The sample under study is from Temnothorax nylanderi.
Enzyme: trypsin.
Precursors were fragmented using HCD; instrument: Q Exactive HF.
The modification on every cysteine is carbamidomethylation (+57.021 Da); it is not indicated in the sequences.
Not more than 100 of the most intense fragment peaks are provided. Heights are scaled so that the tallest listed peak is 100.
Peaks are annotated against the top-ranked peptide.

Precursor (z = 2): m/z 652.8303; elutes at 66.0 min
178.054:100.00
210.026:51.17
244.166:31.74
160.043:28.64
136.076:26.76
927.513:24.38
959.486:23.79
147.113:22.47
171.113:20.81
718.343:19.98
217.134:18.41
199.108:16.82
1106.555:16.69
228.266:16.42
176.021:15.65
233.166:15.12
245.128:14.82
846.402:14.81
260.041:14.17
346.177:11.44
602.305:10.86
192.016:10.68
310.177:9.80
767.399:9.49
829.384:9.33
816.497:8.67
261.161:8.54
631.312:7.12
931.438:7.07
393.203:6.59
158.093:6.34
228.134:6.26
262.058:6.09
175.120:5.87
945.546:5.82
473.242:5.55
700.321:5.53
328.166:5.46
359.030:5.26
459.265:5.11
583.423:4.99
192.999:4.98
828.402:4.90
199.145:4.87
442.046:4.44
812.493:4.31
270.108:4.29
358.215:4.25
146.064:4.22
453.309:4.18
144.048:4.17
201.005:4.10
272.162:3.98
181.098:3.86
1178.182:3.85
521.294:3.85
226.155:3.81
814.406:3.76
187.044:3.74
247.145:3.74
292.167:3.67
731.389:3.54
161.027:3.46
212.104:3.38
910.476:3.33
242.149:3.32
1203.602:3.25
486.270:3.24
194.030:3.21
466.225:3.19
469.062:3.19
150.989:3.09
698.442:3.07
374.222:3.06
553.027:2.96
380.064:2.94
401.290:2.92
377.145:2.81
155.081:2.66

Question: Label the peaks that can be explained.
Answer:
mz,ion
136.076,imm(Y)
959.486,y8
147.113,y1
171.113,a2
718.343,y6
199.108,b2
1106.555,y9
846.402,y7
346.177,b3
602.305,y10 2+
310.177,y2
631.312,y5
473.242,y3
328.166,b3-H2O
459.265,b4
358.215,internal-PFL
181.098,b2-H2O
814.406,b8-H2O
292.167,y2-H2O
1203.602,y10
486.270,internal-PFLQ

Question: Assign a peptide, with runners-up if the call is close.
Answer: TPFLQSGTYYK [firm, 99%]